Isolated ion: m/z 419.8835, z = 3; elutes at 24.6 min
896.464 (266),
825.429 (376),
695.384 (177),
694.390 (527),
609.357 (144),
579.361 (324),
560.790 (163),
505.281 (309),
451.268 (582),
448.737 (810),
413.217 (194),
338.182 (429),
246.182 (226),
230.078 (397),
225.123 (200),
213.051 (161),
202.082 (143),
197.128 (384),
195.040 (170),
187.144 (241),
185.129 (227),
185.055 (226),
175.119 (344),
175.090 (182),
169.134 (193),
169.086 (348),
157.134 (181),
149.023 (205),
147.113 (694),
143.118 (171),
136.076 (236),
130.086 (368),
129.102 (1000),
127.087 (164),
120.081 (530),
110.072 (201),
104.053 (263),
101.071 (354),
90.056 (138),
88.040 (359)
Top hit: M(ox)TLAMDKIYR [secure, 99%]
Formula: C54H92N14O16S2; Calculated mass: 1256.6257 Da; Intensity explained: 40%; Bonds covered: 8 of 9; From protein: Glycolate oxidase, subunit GlcD (ANACAC_01353, B0MCR1); Taxon: Anaerostipes caccae
Annotation: y1+ = 175.119; y2+ = 338.182; y3+ = 451.268; y4+ = 579.361; y5+ = 694.390; y6+ = 825.429; y6++ = 413.217; y7+ = 896.464; y7++ = 448.737; y8++ = 505.281; imm D = 88.040; imm M = 104.053; imm Y = 136.076

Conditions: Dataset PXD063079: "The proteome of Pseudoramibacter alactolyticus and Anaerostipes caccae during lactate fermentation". The study covers Anaerostipes caccae and Pseudoramibacter alactolyticus. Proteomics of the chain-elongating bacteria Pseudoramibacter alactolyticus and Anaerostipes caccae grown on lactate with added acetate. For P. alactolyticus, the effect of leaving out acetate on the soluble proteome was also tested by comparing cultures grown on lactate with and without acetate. Proteolysis: trypsin. Acquired on Q Exactive with HCD.